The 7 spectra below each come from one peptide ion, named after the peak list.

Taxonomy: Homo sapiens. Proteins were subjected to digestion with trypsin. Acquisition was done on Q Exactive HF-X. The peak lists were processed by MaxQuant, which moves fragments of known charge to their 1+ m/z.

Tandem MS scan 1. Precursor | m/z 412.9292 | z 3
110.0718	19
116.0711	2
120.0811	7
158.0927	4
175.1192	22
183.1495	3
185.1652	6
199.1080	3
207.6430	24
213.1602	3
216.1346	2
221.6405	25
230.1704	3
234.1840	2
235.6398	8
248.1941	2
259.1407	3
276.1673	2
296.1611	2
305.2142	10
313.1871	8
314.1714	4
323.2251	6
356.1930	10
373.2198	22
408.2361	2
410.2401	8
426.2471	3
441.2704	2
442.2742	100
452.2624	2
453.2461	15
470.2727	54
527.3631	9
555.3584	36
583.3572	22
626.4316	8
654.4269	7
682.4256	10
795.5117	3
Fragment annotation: {"110.0718": "immonium H", "158.0927": "y1-NH3", "175.1192": "y1", "185.1652": "int. LV-CO", "199.1080": "int. PT", "213.1602": "int. LV", "221.6405": "b1²⁺", "235.6398": "y4²⁺", "259.1407": "y2-NH3", "276.1673": "y2", "296.1611": "int. PPT", "305.2142": "intact tag", "356.1930": "y3-NH3", "373.2198": "y3", "442.2742": "b1", "452.2624": "y4-H2O", "453.2461": "y4-NH3", "470.2727": "y4", "527.3631": "a2", "555.3584": "b2", "583.3572": "y5", "626.4316": "a3", "654.4269": "b3", "682.4256": "y6", "795.5117": "y7"}
Top hit: [TMTpro]-HLVLPPTR
Probability: 99%
Also possible: n/a
Bonds covered: 7 of 7
Neutral mass: 1235.766 Da
Order not shown by the fragments: none

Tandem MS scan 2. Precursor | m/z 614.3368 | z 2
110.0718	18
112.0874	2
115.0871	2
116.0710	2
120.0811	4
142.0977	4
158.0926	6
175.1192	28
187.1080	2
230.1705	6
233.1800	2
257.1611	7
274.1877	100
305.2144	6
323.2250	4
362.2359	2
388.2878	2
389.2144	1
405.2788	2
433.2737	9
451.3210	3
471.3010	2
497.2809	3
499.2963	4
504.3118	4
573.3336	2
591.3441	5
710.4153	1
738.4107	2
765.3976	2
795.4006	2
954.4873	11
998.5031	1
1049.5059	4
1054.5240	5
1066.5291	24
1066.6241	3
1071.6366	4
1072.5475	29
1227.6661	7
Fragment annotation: {"112.0874": "immonium R-NH3", "120.0811": "immonium F", "158.0926": "y1-NH3", "175.1192": "y1", "257.1611": "y2-NH3", "274.1877": "y2", "305.2144": "intact tag", "389.2144": "y3", "405.2788": "a1", "433.2737": "b1", "504.3118": "b2", "573.3336": "b3-H2O", "591.3441": "b3", "710.4153": "a4", "738.4107": "b4", "795.4006": "y7", "954.4873": "b6", "1227.6661": "prec"}
Top hit: [TMTpro]-QASFTDVR
Probability: 99%
Also possible: n/a
Bonds covered: 7 of 7
Neutral mass: 1226.659 Da
Order not shown by the fragments: none

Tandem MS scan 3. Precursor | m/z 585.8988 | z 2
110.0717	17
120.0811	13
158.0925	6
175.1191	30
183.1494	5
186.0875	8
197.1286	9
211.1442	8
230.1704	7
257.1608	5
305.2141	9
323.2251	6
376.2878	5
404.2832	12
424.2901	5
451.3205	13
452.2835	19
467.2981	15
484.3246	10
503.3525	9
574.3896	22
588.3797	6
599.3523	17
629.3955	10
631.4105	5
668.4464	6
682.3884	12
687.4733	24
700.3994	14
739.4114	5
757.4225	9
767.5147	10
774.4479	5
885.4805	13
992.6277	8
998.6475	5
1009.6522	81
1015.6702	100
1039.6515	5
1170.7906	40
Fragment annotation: {"158.0925": "y1-NH3", "175.1191": "y1", "257.1608": "y2-NH3", "305.2141": "intact tag", "376.2878": "a1", "404.2832": "b1", "467.2981": "y4-NH3", "484.3246": "y4", "503.3525": "b2", "574.3896": "b3", "668.4464": "y6", "687.4733": "b4", "767.5147": "y7", "1170.7906": "prec"}
Top hit: [TMTpro]-VVALPLVR
Probability: 99%
Also possible: n/a
Bonds covered: 5 of 7
Neutral mass: 1169.783 Da
Order not shown by the fragments: P5-V7

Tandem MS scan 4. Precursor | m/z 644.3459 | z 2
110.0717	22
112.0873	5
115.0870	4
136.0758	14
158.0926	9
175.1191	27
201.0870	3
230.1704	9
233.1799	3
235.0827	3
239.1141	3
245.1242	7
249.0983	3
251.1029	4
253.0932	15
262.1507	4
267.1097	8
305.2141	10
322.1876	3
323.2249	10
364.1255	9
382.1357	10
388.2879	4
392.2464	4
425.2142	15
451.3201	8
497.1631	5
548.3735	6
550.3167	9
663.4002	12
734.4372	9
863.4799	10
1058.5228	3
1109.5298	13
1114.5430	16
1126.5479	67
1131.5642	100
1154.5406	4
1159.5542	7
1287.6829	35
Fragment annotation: {"112.0873": "immonium R-NH3", "136.0758": "immonium Y", "158.0926": "y1-NH3", "175.1191": "y1", "245.1242": "y2-NH3", "262.1507": "y2", "305.2141": "intact tag", "392.2464": "b1", "425.2142": "y3", "550.3167": "b3", "663.4002": "b4", "734.4372": "b5", "863.4799": "b6", "1287.6829": "prec"}
Top hit: [TMTpro]-SSALAEYSR
Probability: 99%
Also possible: n/a
Bonds covered: 7 of 8
Neutral mass: 1286.677 Da
Order not shown by the fragments: S2-A3

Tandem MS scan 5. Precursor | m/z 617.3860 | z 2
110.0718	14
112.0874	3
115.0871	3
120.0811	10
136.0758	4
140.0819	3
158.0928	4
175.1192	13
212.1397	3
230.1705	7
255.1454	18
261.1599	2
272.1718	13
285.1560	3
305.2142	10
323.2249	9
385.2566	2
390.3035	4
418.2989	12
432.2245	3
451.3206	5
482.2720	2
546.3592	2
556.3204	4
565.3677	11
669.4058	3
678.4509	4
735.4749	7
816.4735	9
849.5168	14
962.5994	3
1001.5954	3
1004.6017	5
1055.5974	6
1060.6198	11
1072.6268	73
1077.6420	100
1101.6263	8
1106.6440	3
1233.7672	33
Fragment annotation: {"112.0874": "immonium R-NH3", "120.0811": "immonium F", "158.0928": "y1-NH3", "175.1192": "y1", "255.1454": "y2-NH3", "272.1718": "y2", "285.1560": "int. IGN", "305.2142": "intact tag", "385.2566": "y3", "390.3035": "a1", "418.2989": "b1", "432.2245": "int. FIGN", "482.2720": "y4-NH3", "556.3204": "y5", "565.3677": "b2", "669.4058": "y6", "678.4509": "b3", "735.4749": "b4", "816.4735": "y7", "849.5168": "b5", "962.5994": "b6", "1233.7672": "prec"}
Top hit: [TMTpro]-LFIGNLPR
Probability: 99%
Also possible: n/a
Bonds covered: 7 of 7
Neutral mass: 1232.757 Da
Order not shown by the fragments: none

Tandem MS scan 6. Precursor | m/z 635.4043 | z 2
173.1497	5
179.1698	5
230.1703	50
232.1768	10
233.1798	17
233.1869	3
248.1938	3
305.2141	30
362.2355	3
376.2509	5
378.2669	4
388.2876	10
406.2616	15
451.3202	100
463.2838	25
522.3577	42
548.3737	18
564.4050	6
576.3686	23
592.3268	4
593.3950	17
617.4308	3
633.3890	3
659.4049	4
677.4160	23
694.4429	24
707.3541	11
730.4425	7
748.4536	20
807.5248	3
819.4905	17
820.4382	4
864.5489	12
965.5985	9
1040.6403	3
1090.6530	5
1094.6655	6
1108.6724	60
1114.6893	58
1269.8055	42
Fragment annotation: {"305.2141": "intact tag", "378.2669": "a1", "406.2616": "b1", "451.3202": "y1", "463.2838": "b2", "522.3577": "y2", "548.3737": "a3", "576.3686": "b3", "593.3950": "y3", "659.4049": "b4-H2O", "677.4160": "b4", "694.4429": "y4", "730.4425": "b5-H2O", "748.4536": "b5", "807.5248": "y5", "819.4905": "b6", "864.5489": "y6", "1269.8055": "prec"}
Top hit: [TMTpro]-TGITAAK[TMTpro]
Probability: 99%
Also possible: n/a
Bonds covered: 6 of 6
Neutral mass: 1268.794 Da
Order not shown by the fragments: none

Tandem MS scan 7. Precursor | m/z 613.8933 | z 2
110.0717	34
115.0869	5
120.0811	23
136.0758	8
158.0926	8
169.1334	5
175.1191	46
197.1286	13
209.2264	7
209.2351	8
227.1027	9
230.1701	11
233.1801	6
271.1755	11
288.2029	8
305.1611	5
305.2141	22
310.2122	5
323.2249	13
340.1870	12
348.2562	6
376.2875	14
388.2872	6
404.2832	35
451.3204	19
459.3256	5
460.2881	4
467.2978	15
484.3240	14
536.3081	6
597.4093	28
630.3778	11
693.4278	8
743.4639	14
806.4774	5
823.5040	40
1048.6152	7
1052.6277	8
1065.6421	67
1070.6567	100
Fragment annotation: {"158.0926": "y1-NH3", "175.1191": "y1", "271.1755": "y2-NH3", "288.2029": "y2", "305.2141": "intact tag", "310.2122": "int. LPV", "340.1870": "int. PEL", "376.2875": "a1", "404.2832": "b1", "467.2978": "y4-NH3", "484.3240": "y4", "536.3081": "int. PELPV", "597.4093": "y5", "630.3778": "b3", "743.4639": "b4", "806.4774": "y7-NH3", "823.5040": "y7"}
Top hit: [TMTpro]-VPELPVIR
Probability: 98%
Also possible: n/a
Bonds covered: 5 of 7
Neutral mass: 1225.772 Da
Order not shown by the fragments: P2-E3, P5-V6